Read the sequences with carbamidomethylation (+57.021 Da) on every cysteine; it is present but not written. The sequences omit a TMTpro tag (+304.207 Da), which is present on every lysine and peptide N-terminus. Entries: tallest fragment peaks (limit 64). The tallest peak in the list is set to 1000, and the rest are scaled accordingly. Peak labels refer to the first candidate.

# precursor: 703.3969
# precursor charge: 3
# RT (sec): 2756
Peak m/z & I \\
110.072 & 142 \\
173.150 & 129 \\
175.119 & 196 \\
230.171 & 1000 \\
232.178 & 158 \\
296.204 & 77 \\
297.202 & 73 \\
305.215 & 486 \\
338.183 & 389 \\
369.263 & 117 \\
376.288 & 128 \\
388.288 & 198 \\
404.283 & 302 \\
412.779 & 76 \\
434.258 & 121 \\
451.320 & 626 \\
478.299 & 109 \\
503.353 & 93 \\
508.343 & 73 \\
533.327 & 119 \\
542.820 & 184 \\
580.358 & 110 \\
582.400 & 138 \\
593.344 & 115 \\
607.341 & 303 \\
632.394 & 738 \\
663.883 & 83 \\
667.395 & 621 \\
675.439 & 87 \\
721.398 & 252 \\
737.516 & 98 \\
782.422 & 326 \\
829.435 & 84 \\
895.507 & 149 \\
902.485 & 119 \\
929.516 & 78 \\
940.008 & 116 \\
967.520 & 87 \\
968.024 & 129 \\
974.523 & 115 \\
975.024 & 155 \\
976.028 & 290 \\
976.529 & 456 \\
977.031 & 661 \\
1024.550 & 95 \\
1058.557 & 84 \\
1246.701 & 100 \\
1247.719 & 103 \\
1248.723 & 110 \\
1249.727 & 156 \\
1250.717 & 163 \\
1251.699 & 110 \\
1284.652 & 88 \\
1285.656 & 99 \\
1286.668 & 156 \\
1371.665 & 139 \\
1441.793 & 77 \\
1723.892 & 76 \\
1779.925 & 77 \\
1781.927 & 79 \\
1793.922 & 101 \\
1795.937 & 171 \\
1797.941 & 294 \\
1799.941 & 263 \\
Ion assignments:
ion	m/z
y_1	451.32
y_3	667.40
cleaved tag	305.22
y_4	782.42
b_5^2+	607.34
b_7^2+	721.40
b_4^2+	542.82
y_5	895.51
y_9	1371.67
b_1^2+	369.26
y_2	580.36
b_3^2+	478.30
b_1	737.52
y_6	1024.55
b_9^2+	829.44
b_6^2+	663.88
b_7	1441.79
b_2^2+	412.78
Candidate: KSMEELDSEK - 0.99
Mods: only the fixed ones
Elemental formula: C72[13C]21H157N15[15N]6O30S
Mass error: +1.7 ppm
Share of listed intensity explained: 31%
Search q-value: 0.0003
Neutral mass: 2107.169 Da
Order not shown by the fragments: none

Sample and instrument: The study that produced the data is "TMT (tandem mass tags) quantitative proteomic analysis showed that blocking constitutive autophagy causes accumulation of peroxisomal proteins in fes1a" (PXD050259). The sample comes from Arabidopsis thaliana. Recorded for this sample: material: seedlings; medium: MS solid medium. Proteolytic enzyme: trypsin. Instrument: Q Exactive HF; fragmentation: HCD.